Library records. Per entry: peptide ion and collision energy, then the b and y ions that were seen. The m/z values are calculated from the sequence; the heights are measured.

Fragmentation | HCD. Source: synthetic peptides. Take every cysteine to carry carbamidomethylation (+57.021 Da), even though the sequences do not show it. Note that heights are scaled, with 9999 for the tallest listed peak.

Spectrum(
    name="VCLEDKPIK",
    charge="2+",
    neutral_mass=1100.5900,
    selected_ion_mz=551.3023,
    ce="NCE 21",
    mz=[147.113, 260.106, 357.250, 373.190, 421.753, 485.345, 501.768, 600.372, 617.260, 729.414, 745.355, 842.498, 955.492, 1002.529],
    h=[1500, 7699, 1400, 1200, 300, 5000, 8700, 1200, 3701, 3200, 400, 9999, 1899, 1000],
    ion=["y1", "b2", "y3", "b3", "y7^2", "y4", "y8^2", "y5", "b5", "y6", "b6", "y7", "b8", "y8"]
)

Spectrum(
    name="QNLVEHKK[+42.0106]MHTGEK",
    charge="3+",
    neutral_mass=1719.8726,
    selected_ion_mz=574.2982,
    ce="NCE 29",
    mz=[147.113, 243.109, 434.225, 436.718, 500.766, 569.295, 633.817, 683.351, 702.324, 739.893, 787.891, 796.914, 872.429],
    h=[3798, 800, 1300, 800, 2800, 9999, 4099, 7997, 1300, 7299, 800, 3501, 2900],
    ion=["y1", "b2", "y4", "y7^2", "y8^2", "y9^2", "y10^2", "y11^2", "y6", "y12^2", "b13^2", "y13^2", "y7"]
)

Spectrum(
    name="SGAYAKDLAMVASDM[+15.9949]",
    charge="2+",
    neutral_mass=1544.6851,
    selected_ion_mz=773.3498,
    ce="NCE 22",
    mz=[166.053, 216.098, 281.080, 368.112, 379.161, 439.149, 450.198, 504.745, 538.218, 554.279, 578.293, 589.797, 669.258, 690.827, 693.320, 740.295, 806.404, 877.441, 1008.482, 1096.501, 1107.550, 1167.538, 1178.587, 1265.620, 1380.646],
    h=[5092, 377, 5283, 7734, 377, 9999, 566, 566, 3208, 944, 377, 566, 1698, 377, 377, 944, 1321, 1887, 2641, 377, 4716, 377, 3020, 944, 755],
    ion=["y1", "b3", "y2", "y3", "b4", "y4", "b5", "b10^2", "y5", "b11^2", "b6", "b12^2", "y6", "b14^2", "b7", "y7", "b8", "b9", "b10", "y10", "b11", "y11", "b12", "b13", "b14"]
)